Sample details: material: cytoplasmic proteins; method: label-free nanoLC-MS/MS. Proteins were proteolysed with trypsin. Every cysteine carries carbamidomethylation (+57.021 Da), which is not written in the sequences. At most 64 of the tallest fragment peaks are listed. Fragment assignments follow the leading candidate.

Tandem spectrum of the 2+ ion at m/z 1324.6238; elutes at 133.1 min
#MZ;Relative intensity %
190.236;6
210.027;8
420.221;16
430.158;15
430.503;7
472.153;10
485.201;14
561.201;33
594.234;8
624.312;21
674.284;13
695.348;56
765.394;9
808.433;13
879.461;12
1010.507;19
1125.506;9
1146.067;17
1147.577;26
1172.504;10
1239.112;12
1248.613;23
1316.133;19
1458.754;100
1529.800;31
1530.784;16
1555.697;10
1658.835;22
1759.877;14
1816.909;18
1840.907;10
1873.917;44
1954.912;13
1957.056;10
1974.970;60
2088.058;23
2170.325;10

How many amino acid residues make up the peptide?
27 residues long.

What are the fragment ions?
420.221 y4, 624.312 y6 +GF, 695.348 y7 +A, 808.433 y8 +I, 879.461 y9 +A, 1010.507 y10 +M, 1147.577 y11 +H, 1248.613 y12 +T, 1458.754 y14 +PI, 1529.800 y15 +A, 765.394 y15 2+, 1658.835 y16 +E, 1759.877 y17 +T, 1816.909 y18 +G, 1873.917 y19 +G, 1974.970 y20 +T, 2088.058 y21 +I, 430.158 b5, 561.201 b6 +M, 674.284 b7 +I, 1172.504 b13-H2O, 1316.133 precursor-NH3 2+

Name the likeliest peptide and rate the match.
GDADAMITGGTEAPITHMAIAGFSASR (prob. 0.99)

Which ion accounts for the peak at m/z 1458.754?
Ion: y14. m/z: 1458.754. Corresponds to the last 14 residues (PITHMAIAGFSASR), charge 1+.

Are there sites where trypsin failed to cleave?
It has none.

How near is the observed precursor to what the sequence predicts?
By calculation the m/z is 1324.6258, which means an error of -1.5 ppm.